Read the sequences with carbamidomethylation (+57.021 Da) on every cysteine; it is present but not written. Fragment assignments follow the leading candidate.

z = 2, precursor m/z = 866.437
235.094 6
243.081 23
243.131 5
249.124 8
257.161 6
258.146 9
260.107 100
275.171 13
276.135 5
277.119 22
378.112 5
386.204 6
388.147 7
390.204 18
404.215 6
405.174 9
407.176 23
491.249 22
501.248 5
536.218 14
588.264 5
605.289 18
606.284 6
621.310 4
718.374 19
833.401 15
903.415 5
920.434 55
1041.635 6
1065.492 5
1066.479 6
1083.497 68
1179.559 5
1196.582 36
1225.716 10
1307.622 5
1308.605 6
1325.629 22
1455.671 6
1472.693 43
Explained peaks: 275.171 is y2 | 1041.635 is y10 | 1225.716 is y12 | 378.112 is b3 | 257.161 is y2-H2O | 258.146 is y2-NH3 | 235.094 is a2
Candidate: MMDEPSPIAVTTIAQK
Match confidence: 0.70
Competing matches: none

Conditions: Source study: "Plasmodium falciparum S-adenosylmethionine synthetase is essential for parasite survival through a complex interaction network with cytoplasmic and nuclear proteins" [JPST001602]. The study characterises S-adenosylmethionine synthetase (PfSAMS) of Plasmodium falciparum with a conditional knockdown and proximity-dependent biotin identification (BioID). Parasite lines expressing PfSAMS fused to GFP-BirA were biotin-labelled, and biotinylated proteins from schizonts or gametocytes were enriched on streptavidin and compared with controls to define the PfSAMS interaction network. The sample: organism: Plasmodium falciparum; strain: NF54; extract: streptavidin pull-down of biotinylated proteins; method: nanoLC-MS/MS Orbitrap Exploris 480 DDA positive mode. Digested with trypsin. Fragmentation: HCD.